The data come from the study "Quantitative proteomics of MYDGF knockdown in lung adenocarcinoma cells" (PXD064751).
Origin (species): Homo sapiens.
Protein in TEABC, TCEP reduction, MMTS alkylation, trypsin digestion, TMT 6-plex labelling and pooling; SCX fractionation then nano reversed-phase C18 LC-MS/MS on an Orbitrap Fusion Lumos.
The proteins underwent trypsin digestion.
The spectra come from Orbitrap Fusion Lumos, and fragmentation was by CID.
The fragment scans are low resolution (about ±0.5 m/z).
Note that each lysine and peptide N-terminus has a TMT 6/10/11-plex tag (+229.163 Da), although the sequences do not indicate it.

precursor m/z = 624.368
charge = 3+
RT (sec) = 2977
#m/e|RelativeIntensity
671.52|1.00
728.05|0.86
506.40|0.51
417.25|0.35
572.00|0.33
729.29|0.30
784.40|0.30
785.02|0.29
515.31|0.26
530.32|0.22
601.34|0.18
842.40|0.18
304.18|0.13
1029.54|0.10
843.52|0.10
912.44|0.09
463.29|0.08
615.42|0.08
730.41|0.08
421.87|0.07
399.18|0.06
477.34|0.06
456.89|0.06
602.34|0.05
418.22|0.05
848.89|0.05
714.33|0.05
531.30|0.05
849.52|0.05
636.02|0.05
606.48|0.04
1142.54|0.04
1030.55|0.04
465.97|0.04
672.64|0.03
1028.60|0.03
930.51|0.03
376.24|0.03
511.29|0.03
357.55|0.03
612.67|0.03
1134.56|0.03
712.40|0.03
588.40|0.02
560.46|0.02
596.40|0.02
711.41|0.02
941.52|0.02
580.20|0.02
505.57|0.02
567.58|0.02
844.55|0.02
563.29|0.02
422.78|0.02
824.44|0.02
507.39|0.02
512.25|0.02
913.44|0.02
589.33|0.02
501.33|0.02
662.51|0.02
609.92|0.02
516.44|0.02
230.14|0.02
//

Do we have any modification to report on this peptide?
None to report.

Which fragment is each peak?
| m/z | ion |
|---|---|
| 304.18 | y2 |
| 417.25 | y3 |
| 530.32 | y4 |
| 601.34 | y5 |
| 842.40 | y7 |
| 421.87 | y7^2 |
| 941.52 | y8 |
| 1028.60 | y9 |
| 501.33 | b3 |
| 615.42 | b4 |
| 714.33 | b5 |
| 930.51 | b7 |
| 1029.54 | b8 |
| 1142.54 | b9 |
| 572.00 | b9^2 |
| 636.02 | b10^2 |
| 671.52 | b11^2 |
| 728.05 | b12^2 |
| 784.40 | b13^2 |
| 399.18 | y3-H2O |
| 711.41 | y6-H2O |
| 712.40 | y6-NH3 |
| 912.44 | b7-H2O |
| 456.89 | b7-H2O^2 |
| 506.40 | b8-H2O^2 |
| 418.22 | y3 isotope |
| 531.30 | y4 isotope |
| 602.34 | y5 isotope |
| 1030.55 | b8 isotope |

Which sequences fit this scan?
LGTNVESVLQAIIER, probability 0.99